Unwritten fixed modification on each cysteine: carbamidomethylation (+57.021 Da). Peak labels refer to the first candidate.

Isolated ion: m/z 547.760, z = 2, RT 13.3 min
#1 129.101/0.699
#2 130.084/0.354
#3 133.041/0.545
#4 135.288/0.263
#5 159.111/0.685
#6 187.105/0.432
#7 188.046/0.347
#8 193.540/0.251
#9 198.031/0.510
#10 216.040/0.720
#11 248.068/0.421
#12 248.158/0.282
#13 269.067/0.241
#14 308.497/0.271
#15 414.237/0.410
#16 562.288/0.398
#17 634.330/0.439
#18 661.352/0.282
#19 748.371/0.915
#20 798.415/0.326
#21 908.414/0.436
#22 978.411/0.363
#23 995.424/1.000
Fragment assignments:
- y9, 995.424
- y7, 748.371
- y1-H2O, 129.101
- a2, 159.111
- imm(C(cam)), 133.041
- y6, 634.330
- y8, 908.414
- b2, 187.105
- y9-NH3, 978.411
- y1-NH3, 130.084
- y2, 248.158
First choice: VSCNSADLTK (confidence 90%)
Modified residues: only the fixed ones
Matched intensity: 58%
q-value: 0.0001
Measured neutral mass: 1093.505 Da

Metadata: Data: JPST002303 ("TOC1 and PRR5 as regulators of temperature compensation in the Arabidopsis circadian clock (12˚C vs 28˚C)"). The origin of the sample is Arabidopsis thaliana. Protease for the digest: trypsin. Mass spectrometer Orbitrap Exploris 480, fragmentation HCD.